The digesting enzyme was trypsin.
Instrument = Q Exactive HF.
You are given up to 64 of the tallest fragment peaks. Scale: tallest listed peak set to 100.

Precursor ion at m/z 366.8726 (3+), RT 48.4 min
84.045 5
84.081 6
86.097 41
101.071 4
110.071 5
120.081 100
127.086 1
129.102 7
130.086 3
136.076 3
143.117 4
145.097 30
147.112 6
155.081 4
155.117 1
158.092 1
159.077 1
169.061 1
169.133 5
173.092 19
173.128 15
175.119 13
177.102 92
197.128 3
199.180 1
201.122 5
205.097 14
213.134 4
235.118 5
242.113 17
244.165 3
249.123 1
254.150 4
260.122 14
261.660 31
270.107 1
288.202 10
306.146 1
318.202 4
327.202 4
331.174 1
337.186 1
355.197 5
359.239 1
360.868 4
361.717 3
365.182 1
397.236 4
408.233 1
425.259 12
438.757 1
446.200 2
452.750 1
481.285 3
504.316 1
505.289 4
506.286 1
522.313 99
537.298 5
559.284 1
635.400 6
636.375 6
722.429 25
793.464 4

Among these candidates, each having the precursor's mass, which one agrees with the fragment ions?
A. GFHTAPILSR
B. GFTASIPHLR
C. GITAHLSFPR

B
The matched b and y ions number 3 for A, 14 for B and 1 for C.

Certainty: 99%
Peak assignments:
175.119: y1 +R
288.202: y2 +L
425.259: y3 +H
213.134: y3 2+
522.313: y4 +P
261.660: y4 2+
635.400: y5 +I
318.202: y5 2+
722.429: y6 +S
361.717: y6 2+
793.464: y7 +A
397.236: y7 2+
205.097: b2 +GF
306.146: b3 +T
158.092: y1-NH3
408.233: y3-NH3
505.289: y4-NH3
438.757: y8-H2O 2+
446.200: b5-H2O
559.284: b6-H2O
177.102: a2
360.868: p-H2O 3+
145.097: TA-CO internal
155.081: TA-H2O internal
159.077: AS internal
173.092: TA internal
173.128: SI-CO internal
201.122: SI internal
235.118: PH internal
242.113: TAS-H2O internal
249.123: FT internal
260.122: TAS internal
86.097: imm. L/I
110.071: imm. H
120.081: imm. F